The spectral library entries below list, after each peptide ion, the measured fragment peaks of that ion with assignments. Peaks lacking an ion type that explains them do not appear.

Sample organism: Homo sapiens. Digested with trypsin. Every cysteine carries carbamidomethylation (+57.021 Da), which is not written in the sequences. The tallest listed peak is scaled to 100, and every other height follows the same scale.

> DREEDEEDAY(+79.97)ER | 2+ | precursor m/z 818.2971
272.134 15 b2
530.217 20 b4
547.196 8 y3
618.229 92 y4
627.241 7 b5-H2O
645.247 77 b5
682.728 7 y10^2
733.259 13 y5
760.781 99 y11^2
769.302 9 precursor-H3PO4^2
774.283 8 b6
809.291 30 precursor-H2O^2
809.784 100 precursor-NH3^2
862.289 10 y6
973.334 10 y7-H2O
991.343 33 y7
1018.356 19 b8
Est. probability: 99%

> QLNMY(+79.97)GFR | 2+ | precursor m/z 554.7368
339.164 27 b3-NH3
379.208 19 y3
545.731 64 precursor-H2O^2
622.238 75 y4
712.254 8 b5-H2O
753.280 16 y5
850.293 10 y6-NH3
867.329 100 y6
980.406 5 y7
Est. probability: 99%

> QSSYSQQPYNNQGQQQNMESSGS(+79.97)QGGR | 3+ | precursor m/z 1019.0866
289.164 3 y3
448.184 5 b4-H2O
466.193 4 b4
553.220 8 b5
584.222 6 y5
641.238 10 y6
659.254 3 y12^2
663.275 7 b6-H2O
681.288 19 b6
728.276 8 y7
791.324 15 b7-H2O
809.342 78 b7
944.346 7 y9
1069.463 6 b9
1074.959 6 y20-H3PO4^2
1189.451 5 y11
1445.531 14 y13
1738.745 11 b15
1758.696 11 y16
1986.768 10 y18
2149.795 5 y19
2240.933 16 b19
2246.891 100 y20
2374.936 10 y21
2590.030 6 y23
Est. probability: 98%